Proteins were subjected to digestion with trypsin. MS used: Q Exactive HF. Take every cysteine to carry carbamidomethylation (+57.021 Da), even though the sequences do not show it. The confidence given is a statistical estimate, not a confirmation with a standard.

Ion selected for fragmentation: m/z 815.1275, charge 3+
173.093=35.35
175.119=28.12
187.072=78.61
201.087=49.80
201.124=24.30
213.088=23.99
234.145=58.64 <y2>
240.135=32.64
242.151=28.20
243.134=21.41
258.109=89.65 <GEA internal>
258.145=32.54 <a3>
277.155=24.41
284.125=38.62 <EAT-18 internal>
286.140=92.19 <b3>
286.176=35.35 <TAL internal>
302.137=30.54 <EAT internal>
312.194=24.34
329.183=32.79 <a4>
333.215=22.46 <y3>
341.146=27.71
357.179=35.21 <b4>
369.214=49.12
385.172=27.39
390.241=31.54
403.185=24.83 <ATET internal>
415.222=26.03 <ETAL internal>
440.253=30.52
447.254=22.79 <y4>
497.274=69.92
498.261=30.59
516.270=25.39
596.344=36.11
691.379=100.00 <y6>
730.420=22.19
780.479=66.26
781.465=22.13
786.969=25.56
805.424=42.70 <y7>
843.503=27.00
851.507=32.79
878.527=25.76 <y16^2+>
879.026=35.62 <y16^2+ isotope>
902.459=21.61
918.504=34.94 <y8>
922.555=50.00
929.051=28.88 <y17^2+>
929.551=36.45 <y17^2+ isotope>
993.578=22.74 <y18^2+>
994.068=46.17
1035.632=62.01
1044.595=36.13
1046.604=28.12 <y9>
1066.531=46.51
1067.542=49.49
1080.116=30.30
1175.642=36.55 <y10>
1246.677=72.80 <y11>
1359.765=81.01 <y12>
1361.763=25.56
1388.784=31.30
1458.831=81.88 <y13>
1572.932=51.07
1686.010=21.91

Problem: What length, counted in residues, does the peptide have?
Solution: 23 residues.

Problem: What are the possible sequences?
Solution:
- VGEATETALIVLAEKLNPFNVSK | 99%

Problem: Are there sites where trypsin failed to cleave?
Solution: The number of missed sites is 1: after K15.

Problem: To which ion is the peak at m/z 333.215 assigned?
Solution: m/z 333.215 represents y3, namely the last 3 residues (VSK), charge 1+.

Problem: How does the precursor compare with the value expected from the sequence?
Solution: Since the calculated m/z is 815.1196, the error works out to +9.7 ppm.

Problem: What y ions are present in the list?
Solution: y2, y3, y4, y6, y7, y8, y9, y10, y11, y12, y13, y16, y17 and y18.